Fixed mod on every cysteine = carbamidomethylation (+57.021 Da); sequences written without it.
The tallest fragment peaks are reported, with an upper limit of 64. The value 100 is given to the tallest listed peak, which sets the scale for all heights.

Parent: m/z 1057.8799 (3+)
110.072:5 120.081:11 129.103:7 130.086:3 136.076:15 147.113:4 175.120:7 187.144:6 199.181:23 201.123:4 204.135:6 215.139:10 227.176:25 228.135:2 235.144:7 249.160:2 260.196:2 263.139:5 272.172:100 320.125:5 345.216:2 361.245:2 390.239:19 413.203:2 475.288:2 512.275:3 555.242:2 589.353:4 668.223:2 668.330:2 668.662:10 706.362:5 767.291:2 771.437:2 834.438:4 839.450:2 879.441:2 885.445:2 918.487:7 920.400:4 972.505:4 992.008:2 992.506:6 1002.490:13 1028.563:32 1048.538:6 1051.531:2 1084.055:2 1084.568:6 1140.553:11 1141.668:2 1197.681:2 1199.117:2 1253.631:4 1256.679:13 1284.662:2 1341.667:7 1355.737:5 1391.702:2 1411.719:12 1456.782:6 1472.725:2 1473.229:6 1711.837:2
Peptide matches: {"IIYVDGNTQALLDTELPGGDKADASLLDPR at M+1": "90%"}
Calculated monoisotopic mass: 3169.6143 Da
Cleavages seen: 8 of 29
Species: Homo sapiens
Neutral mass: 3170.618 Da (M+1 peak)
Residues whose order the peaks leave open: D5-L11, L12-L16, P17-D23, A24-D28
Explained peaks:
272.17 y2
227.18 b2
199.18 a2
390.24 b3
136.08 Y immonium
1411.72 y14
175.12 y1
235.14 internal YV-CO
1341.67 y26²⁺
992.51 y19²⁺ 13C
1473.23 y28²⁺ 13C
706.36 y14²⁺
263.14 internal YV
201.12 internal SL
992.01 y19²⁺
1472.73 y28²⁺
771.44 y7

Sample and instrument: Organism(s): Homo sapiens. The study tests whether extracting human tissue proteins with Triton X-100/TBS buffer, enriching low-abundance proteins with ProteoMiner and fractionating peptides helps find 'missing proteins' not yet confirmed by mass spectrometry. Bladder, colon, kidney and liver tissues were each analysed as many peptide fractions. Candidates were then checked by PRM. Experimental condition: material: kidney tissue; method: LC-MS/MS, Q Exactive HF. The proteins were cleaved with trypsin. For these spectra the fragmentation method was HCD.